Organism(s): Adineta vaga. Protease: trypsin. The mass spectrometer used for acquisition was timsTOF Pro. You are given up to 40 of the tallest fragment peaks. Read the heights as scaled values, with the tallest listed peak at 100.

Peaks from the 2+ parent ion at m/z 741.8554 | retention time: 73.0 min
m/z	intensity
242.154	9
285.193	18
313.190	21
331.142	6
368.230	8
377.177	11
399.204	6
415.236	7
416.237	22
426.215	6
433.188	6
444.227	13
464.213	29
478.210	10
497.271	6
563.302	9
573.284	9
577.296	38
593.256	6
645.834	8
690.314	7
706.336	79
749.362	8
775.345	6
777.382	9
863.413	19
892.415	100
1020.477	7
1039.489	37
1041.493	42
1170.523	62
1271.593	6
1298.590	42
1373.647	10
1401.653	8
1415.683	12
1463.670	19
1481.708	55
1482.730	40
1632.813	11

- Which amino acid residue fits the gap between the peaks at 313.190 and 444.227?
  The gap amounts to 131.037; the matching residue is methionine (M) at residue mass 131.040.

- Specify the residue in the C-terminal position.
  Residue: arginine (R).

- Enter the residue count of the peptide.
  Its length is 13 residues.

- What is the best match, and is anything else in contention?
  - LAGAMFWELSSDR 99%

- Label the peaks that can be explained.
  242.154: b3
285.193: a4
313.190: b4
331.142: internal AGAM
377.177: y3
416.237: a5
426.215: b5-H2O
444.227: b5
464.213: y4
573.284: b6-H2O
577.296: y5
706.336: y6
777.382: b7
892.415: y7
1039.489: y8
1170.523: y9
1298.590: y11

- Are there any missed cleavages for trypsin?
  The peptide contains none.